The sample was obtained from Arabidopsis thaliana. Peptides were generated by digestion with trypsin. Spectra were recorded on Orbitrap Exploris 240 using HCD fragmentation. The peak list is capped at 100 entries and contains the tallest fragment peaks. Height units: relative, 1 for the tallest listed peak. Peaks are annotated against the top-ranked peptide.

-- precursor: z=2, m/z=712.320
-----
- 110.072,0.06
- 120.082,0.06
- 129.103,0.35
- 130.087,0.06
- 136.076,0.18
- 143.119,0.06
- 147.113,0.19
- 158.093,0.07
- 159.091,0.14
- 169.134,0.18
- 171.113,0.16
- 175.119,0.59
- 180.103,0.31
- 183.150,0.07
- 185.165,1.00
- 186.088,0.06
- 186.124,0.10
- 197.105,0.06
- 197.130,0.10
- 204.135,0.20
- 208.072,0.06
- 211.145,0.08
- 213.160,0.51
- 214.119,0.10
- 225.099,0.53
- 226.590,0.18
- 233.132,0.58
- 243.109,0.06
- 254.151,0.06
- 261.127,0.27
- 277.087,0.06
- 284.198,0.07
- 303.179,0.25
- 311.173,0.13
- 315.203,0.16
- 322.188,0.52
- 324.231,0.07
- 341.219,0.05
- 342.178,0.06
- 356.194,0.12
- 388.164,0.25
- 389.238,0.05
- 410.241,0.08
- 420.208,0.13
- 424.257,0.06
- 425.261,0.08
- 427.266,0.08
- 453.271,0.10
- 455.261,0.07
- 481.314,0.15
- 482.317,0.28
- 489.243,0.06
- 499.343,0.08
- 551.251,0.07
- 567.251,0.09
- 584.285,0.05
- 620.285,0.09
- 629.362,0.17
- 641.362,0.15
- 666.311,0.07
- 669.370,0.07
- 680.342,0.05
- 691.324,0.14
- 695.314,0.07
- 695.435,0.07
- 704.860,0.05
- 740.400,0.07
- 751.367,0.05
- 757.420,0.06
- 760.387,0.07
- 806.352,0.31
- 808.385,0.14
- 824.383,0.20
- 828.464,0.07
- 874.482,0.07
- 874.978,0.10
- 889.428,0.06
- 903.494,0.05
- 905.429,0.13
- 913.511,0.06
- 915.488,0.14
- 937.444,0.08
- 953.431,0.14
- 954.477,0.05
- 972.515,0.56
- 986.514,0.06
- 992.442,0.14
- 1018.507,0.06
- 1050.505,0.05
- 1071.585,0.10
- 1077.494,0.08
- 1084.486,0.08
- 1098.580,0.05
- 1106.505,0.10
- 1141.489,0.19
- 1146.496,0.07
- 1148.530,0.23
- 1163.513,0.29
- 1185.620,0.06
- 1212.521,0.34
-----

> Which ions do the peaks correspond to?
  175.119 y1
  303.179 y3
  489.243 y5
  620.285 y6
  691.324 y7
  806.352 y8
  905.429 y9
  992.442 y10
  1106.505 y11
  1163.513 y12
  261.127 b2
  158.093 y1-NH3
  1146.496 y12-NH3
  197.130 b2-CH4SO
  254.151 b3-CH4SO
  233.132 a2

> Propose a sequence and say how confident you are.
M[Oxidation]LGNSVDAMADGAR
ID confidence: 99%
Other contenders: none close